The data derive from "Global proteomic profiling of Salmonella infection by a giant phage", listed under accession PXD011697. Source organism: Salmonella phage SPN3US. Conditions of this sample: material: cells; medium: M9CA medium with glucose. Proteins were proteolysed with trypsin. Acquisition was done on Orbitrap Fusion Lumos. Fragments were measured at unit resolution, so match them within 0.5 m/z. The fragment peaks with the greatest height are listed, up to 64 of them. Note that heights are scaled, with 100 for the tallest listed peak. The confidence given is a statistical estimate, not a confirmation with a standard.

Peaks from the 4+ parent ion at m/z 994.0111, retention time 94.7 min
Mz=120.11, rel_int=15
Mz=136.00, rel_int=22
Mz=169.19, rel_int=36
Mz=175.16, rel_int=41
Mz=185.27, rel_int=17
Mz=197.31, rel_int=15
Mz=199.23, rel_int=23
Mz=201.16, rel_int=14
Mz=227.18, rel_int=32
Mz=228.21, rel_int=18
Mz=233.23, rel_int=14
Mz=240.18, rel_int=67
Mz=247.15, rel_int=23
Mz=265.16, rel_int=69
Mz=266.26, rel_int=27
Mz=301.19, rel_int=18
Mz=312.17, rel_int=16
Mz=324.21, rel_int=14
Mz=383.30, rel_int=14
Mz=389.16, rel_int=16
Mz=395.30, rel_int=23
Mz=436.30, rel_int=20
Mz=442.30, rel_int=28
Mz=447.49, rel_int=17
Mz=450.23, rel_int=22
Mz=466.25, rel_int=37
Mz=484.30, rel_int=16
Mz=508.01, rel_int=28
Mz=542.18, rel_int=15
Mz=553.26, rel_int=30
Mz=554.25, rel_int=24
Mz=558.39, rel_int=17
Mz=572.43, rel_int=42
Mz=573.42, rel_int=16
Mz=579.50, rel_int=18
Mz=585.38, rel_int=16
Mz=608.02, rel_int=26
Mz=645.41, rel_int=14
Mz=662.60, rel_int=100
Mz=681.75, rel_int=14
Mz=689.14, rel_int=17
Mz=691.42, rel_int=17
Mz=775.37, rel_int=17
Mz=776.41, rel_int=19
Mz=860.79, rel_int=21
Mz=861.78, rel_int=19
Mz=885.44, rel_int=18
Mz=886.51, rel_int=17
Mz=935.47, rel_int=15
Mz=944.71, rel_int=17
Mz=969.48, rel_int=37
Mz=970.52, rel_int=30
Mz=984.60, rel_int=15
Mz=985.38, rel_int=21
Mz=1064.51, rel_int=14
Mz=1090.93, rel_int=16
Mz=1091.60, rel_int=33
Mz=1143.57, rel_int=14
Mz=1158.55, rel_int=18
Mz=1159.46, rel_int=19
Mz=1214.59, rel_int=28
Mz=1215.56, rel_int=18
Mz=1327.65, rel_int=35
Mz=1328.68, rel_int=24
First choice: no peptide assigned
Precursor neutral mass: 3972.015 Da